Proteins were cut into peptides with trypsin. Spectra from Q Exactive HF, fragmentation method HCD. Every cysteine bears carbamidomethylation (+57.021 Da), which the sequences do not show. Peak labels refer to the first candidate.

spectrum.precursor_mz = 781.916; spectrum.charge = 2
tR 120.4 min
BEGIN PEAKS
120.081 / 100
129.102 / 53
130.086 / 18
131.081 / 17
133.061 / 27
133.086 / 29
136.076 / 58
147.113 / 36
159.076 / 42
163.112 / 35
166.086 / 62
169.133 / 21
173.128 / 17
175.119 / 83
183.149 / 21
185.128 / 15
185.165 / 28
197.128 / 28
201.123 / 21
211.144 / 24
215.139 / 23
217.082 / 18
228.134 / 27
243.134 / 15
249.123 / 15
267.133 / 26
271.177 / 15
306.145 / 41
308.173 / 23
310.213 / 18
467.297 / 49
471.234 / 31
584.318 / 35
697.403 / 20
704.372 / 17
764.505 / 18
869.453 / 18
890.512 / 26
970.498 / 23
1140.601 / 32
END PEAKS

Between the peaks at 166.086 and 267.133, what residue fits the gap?
Measured gap 101.047 versus residue mass 101.048: a match to threonine (T).

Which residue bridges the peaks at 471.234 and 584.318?
Here the gap is 113.084, a match for leucine or isoleucine (L/I) with its residue mass of 113.084.

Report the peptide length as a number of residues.
Its length is 15 residues.

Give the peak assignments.
- Imm-F, 120.081
- y1, 166.086
- Imm-Y, 136.076
- y3-H2O, 306.145
- b5, 584.318
- b11, 1140.601
- b4, 471.234
- y2, 267.133
- b3, 308.173
- b9, 970.498
- b6, 697.403
- b8, 869.453
- y2-H2O, 249.123

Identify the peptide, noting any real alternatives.
IGHYILGDTLGVGTF
P(correct): 99%